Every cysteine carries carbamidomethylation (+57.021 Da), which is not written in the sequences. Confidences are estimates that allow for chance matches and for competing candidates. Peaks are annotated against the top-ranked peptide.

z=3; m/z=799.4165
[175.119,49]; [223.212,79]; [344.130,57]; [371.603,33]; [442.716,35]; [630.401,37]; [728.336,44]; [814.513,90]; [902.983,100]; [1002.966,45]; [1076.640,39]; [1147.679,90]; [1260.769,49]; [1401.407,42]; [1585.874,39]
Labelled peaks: 175.119 y1; 630.401 y5; 814.513 y7; 1076.640 y9; 1147.679 y10; 1260.769 y11; 344.130 internal PMD
Putative peptide: FGSAMVPMDEALAYVAIDLVKR
Reliability: very likely
Matched intensity: 50%
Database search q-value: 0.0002
From protein: Imidazoleglycerol-phosphate dehydratase (hisB, A0A060HJ64)
Taxon: Nitrososphaera viennensis
Order not fixed by the main ion series: F1-A11, Y14-V15, A16-I17, D18-K21

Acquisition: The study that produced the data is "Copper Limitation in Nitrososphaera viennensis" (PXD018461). The sample is from Nitrososphaera viennensis EN76. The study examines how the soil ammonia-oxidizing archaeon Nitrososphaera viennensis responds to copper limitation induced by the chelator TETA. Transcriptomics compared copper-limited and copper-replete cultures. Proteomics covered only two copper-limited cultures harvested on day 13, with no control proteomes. Proteins were cut into peptides with trypsin. Acquisition instrument: Q Exactive Plus. Fragments with a clear isotope pattern were recalculated as singly charged ions.